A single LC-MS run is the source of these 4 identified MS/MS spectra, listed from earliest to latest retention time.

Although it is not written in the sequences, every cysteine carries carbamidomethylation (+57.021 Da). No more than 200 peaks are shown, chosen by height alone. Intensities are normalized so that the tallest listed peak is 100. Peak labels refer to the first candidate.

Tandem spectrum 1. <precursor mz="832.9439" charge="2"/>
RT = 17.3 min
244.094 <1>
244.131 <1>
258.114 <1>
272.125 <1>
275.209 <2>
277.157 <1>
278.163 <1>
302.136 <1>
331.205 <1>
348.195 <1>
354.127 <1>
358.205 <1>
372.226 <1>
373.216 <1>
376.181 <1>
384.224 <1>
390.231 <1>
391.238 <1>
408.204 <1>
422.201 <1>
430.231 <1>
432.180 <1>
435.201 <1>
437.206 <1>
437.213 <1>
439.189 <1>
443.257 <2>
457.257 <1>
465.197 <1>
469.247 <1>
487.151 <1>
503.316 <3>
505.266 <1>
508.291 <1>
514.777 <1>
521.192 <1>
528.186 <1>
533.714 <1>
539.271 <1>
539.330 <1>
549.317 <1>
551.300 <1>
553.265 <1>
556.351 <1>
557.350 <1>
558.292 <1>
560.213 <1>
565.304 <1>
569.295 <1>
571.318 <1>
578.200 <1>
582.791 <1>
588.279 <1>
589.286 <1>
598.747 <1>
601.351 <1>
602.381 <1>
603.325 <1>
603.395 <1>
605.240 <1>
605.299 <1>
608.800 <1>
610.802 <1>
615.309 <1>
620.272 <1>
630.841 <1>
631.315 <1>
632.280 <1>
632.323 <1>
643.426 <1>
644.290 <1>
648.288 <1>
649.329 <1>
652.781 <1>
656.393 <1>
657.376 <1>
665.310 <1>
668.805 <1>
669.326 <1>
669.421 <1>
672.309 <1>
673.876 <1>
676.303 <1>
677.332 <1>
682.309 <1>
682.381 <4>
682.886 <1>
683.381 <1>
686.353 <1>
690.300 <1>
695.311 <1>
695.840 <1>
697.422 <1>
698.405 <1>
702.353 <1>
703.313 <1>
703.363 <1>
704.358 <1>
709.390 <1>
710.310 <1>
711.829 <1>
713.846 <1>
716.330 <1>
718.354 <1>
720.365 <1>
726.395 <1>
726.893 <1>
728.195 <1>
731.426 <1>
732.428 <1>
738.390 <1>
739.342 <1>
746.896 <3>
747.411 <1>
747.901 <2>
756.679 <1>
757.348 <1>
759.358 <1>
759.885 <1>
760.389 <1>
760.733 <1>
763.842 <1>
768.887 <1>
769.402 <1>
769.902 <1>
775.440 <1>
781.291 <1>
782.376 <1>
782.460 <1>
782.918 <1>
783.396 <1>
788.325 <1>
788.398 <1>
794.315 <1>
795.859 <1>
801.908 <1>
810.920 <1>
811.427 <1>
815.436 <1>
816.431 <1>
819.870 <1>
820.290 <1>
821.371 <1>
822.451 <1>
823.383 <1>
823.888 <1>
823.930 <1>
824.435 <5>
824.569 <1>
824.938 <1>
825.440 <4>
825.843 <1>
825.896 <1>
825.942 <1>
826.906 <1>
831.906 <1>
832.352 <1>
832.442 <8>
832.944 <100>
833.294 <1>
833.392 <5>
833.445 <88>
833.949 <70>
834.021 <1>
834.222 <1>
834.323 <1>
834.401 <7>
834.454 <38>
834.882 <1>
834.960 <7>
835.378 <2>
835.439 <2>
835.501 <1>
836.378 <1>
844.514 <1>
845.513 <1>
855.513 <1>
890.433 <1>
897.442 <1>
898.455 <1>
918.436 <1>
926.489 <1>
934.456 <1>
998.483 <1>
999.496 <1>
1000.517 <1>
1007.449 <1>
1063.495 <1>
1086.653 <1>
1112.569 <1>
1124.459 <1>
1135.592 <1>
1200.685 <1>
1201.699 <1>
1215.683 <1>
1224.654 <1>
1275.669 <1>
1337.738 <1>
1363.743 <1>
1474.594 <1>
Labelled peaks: 275.21 y2 +KK; 390.23 y3 +D; 503.32 y4 +L; 602.38 y5 +V; 731.43 y6 +E; 844.51 y7 +I; 1086.65 y9 +NK; 1200.69 y10 +N; 1363.74 y11 +Y; 682.38 y11++; 746.90 y12++ +E; 302.14 b3 +TAE; 465.20 b4 +Y; 821.37 b7 +NNK; 934.46 b8 +I; 1063.50 b9 +E; 1275.67 b11 +VL; 695.84 b12++ +D; 759.89 b13++ +K; 372.23 y3-H2O; 673.88 y11-NH3++; 738.39 y12-NH3++; 823.93 precursor-H2O++; 824.44 precursor-NH3++; 832.94 precursor++; 682.89 y11++ isotope; 683.38 y11++ 2nd isotope; 732.43 y6 isotope; 760.39 b13++ isotope; 824.94 precursor-NH3++ isotope; 833.45 precursor++ isotope; 833.95 precursor++ 2nd isotope; 845.51 y7 isotope
Candidate peptides:
  TAEYNNKIEVLDKK | 99%

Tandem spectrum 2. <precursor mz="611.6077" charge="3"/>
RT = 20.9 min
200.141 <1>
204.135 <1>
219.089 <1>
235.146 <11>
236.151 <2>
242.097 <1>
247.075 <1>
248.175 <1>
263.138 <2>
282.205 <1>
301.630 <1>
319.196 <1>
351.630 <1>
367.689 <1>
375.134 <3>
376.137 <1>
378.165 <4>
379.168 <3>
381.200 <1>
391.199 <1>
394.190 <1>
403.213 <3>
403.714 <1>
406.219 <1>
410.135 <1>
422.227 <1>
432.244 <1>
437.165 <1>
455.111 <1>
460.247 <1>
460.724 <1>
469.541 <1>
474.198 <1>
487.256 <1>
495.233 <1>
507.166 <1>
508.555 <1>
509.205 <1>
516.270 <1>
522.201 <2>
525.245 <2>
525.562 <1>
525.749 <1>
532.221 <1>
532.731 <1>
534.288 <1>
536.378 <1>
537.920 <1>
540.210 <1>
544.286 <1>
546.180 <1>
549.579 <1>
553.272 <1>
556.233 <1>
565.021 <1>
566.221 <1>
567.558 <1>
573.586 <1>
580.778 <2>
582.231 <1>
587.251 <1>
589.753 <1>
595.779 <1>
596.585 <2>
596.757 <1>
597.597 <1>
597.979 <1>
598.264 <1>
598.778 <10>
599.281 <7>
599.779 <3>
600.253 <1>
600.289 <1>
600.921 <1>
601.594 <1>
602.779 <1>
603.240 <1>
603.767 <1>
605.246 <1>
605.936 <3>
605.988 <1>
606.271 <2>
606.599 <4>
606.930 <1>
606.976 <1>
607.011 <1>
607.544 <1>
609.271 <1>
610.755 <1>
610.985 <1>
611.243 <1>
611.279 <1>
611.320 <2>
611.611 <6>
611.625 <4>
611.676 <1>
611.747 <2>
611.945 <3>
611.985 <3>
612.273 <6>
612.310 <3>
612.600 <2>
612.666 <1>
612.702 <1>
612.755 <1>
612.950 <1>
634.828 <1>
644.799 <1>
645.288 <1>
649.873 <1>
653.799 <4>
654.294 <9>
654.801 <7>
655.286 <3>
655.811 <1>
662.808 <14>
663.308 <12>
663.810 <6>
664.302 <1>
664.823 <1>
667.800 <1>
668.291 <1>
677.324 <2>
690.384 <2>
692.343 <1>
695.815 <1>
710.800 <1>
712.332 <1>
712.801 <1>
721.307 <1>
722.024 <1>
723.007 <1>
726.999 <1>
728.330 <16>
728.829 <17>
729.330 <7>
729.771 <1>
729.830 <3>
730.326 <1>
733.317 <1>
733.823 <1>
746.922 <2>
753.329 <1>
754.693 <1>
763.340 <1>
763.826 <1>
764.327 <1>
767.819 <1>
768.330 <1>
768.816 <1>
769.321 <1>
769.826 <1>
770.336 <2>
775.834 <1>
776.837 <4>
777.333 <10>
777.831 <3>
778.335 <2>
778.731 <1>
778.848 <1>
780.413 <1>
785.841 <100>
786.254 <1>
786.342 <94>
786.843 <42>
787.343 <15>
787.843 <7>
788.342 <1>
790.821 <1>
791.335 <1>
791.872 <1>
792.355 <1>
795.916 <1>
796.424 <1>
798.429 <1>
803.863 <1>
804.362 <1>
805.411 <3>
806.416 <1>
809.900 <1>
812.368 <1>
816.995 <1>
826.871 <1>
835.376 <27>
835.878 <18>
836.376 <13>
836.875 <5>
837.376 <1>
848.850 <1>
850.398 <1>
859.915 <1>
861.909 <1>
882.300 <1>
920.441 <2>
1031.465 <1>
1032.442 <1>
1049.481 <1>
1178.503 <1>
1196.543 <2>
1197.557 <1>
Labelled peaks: 319.20 y3 +TAK; 534.29 y5 +QS; 690.38 y6 +R; 805.41 y7 +D; 403.21 y7++; 920.44 y8 +D; 460.72 y8++; 1049.48 y9 +E; 525.25 y9++; 1196.54 y10 +F; 598.78 y10++; 662.81 y11++ +Q; 728.33 y12++ +M; 785.84 y13++ +D; 835.38 y14++ +V; 263.14 b2 +YV; 378.17 b3 +D; 509.21 b4 +M; 1031.47 y9-H2O; 653.80 y11-H2O++; 654.29 y11-NH3++; 776.84 y13-H2O++; 777.33 y13-NH3++; 235.15 a2; 605.94 precursor-NH3+++; 611.61 precursor+++; 247.08 internal-DM; 375.13 internal-DMQ; 474.20 internal-VDMQ; 522.20 internal-DMQF; 236.15 a2 isotope; 376.14 internal-DMQ isotope; 403.71 y7++ isotope; 525.75 y9++ isotope; 599.28 y10++ isotope; 599.78 y10++ 2nd isotope; 606.27 precursor-NH3+++ isotope; 654.80 y11-NH3++ isotope; 663.31 y11++ isotope; 663.81 y11++ 2nd isotope; 728.83 y12++ isotope; 729.33 y12++ 2nd isotope; 729.83 y12++ 3rd isotope; 777.83 y13-NH3++ isotope; 778.34 y13-NH3++ 2nd isotope; 786.34 y13++ isotope; 786.84 y13++ 2nd isotope; 787.34 y13++ 3rd isotope; 806.42 y7 isotope; 835.88 y14++ isotope; 836.38 y14++ 2nd isotope; 836.88 y14++ 3rd isotope
Candidate peptides:
  YVDMQFEDDRQSTAK | 99%

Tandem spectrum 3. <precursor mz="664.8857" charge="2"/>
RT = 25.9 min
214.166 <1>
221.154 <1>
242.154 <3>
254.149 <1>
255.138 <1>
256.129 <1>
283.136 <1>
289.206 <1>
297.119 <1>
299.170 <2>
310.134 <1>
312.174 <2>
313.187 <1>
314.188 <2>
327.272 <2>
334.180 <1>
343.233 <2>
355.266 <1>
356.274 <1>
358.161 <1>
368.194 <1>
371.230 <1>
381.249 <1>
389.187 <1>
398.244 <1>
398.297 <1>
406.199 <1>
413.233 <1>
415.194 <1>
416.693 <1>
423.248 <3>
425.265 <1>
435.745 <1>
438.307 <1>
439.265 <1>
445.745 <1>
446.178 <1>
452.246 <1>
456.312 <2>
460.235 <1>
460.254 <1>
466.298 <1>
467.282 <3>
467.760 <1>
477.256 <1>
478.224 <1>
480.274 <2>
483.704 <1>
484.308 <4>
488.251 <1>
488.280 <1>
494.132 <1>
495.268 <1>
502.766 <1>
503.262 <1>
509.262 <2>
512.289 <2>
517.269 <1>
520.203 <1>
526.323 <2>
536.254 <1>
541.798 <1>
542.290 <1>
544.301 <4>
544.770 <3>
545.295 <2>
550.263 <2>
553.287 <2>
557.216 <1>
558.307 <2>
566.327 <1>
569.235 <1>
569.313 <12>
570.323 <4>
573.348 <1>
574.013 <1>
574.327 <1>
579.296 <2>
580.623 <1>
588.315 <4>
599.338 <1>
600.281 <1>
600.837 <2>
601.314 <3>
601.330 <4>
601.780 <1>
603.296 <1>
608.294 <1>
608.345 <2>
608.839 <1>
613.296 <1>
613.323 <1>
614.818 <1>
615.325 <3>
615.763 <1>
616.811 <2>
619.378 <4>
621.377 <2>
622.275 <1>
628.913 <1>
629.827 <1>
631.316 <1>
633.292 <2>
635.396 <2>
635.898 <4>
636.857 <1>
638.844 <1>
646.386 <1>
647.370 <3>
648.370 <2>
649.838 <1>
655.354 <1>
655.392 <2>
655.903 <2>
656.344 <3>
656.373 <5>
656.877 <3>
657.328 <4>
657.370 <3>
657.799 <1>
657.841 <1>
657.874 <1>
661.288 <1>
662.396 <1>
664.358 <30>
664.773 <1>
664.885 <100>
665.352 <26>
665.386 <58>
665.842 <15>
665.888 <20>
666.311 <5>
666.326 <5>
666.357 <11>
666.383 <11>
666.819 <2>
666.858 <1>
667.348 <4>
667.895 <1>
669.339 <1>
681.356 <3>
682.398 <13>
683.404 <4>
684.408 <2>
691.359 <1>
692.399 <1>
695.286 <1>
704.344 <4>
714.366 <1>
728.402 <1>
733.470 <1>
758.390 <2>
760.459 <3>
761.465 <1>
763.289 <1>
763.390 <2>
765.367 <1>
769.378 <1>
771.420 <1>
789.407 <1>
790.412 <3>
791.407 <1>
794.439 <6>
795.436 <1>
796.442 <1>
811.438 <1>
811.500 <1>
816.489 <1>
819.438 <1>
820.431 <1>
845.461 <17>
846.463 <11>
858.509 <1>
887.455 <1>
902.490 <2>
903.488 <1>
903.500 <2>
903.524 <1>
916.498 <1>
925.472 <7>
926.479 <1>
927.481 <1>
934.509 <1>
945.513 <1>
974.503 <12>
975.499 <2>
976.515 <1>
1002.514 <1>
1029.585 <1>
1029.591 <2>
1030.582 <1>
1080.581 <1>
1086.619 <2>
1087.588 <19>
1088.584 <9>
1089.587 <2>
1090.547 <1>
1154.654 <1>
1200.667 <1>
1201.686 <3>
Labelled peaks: 312.17 y2 +HR; 512.29 y4 +LS; 569.31 y5 +G; 682.40 y6 +L; 845.46 y7 +Y; 974.50 y8 +E; 1087.59 y9 +L; 544.30 y9++; 1200.67 y10 +I; 600.84 y10++; 355.27 b3 +KIL; 484.31 b4 +E; 647.37 b5 +Y; 760.46 b6 +L; 1154.65 b10; 495.27 y4-NH3; 466.30 b4-H2O; 467.28 b4-NH3; 327.27 a3; 619.38 a5; 656.37 precursor-NH3++; 664.89 precursor++; 371.23 internal-LGLS; 648.37 b5 isotope; 656.88 precursor-NH3++ isotope; 665.39 precursor++ isotope; 665.89 precursor++ 2nd isotope; 683.40 y6 isotope; 684.41 y6 2nd isotope; 761.47 b6 isotope; 846.46 y7 isotope; 975.50 y8 isotope; 1088.58 y9 isotope; 1089.59 y9 2nd isotope
Candidate peptides:
  KILEYLGLSHR | 99%
Probable second peptide in the scan: AGLYMIDQYKK [z=2] - 536.25 b5; 566.33 y4; 681.36 y5; 794.44 y6; 925.47 y7

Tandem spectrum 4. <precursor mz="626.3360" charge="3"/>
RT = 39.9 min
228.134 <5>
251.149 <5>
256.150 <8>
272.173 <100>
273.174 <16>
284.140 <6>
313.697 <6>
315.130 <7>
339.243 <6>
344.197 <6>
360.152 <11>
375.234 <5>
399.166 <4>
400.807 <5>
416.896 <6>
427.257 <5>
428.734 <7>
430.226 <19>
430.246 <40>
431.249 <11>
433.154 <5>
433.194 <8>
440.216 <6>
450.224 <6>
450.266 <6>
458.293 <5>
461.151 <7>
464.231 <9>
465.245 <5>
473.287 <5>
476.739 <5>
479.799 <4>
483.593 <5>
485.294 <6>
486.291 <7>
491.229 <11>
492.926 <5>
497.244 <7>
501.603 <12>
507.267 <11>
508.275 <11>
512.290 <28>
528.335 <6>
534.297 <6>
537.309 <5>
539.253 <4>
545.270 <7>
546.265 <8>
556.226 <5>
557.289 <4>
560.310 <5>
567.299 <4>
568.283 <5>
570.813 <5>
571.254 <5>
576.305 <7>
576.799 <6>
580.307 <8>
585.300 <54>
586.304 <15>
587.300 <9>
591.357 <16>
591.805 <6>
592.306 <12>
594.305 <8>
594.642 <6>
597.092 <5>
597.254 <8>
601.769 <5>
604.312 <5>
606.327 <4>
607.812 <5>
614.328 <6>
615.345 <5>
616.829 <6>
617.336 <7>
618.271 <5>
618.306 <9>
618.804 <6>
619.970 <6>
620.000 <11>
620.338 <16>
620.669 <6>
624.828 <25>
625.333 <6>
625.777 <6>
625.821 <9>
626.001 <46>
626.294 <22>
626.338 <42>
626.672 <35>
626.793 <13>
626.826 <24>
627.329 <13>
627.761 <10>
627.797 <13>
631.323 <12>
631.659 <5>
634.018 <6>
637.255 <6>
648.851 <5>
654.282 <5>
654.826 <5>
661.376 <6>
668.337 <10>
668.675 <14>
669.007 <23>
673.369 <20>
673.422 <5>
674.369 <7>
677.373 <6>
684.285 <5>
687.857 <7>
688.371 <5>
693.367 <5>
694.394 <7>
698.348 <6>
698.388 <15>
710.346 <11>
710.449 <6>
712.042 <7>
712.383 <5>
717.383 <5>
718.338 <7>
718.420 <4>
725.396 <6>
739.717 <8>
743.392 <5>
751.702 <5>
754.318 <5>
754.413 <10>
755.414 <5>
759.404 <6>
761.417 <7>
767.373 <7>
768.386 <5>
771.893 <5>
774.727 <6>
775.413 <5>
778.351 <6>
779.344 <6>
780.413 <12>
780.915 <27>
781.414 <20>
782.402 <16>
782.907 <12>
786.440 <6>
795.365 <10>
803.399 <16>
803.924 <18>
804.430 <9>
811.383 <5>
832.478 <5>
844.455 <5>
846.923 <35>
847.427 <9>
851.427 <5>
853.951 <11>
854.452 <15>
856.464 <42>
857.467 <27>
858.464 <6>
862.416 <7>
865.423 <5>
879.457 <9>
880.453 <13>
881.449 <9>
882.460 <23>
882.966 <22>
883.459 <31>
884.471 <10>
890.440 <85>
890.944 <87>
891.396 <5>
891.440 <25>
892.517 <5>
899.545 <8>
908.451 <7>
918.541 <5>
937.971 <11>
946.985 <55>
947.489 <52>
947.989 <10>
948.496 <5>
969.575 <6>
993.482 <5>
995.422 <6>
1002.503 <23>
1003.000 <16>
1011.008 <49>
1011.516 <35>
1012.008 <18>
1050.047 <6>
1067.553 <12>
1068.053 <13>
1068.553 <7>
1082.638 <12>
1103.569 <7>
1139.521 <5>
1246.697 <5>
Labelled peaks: 272.17 y2 +PR; 631.32 y5 +PFD; 759.40 y6 +K; 856.46 y7 +P; 428.73 y7++; 1082.64 y9 +II; 780.41 y13++; 853.95 y14++ +F; 882.46 y15++ +G; 795.37 b7; 908.45 b8 +I; 1246.70 b11 +IPK; 743.39 y12-NH3++; 771.89 y13-NH3++; 778.35 b7-NH3; 890.44 b8-H2O; 767.37 a7; 880.45 a8; 620.34 precursor-H2O+++; 626.34 precursor+++; 315.13 internal-GQE; 585.30 internal-PKPFD; 273.17 y2 isotope; 586.30 internal-PKPFD isotope; 620.67 precursor-H2O+++ isotope; 626.67 precursor+++ isotope; 854.45 y14++ isotope; 857.47 y7 isotope; 858.46 y7 2nd isotope; 881.45 a8 isotope; 882.97 y15++ isotope; 891.44 b8-H2O isotope
Candidate peptides:
  LGFGQEYIIPKPFDPR | 99%
Probable second peptide in the scan: IASTLQISEDEYKEILKDPWK [z=4] - 430.25 y3; 486.29 b5; 545.27 y4; 673.37 y5

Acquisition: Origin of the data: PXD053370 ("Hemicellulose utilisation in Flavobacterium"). The sample comes from Flavobacterium sp. F52. Experimental condition: strain: DSM2064 (UW101); material: whole cells; medium: minimal A medium with xyloglucan. The sample was digested using trypsin. What were the spectra measured on? Orbitrap Fusion.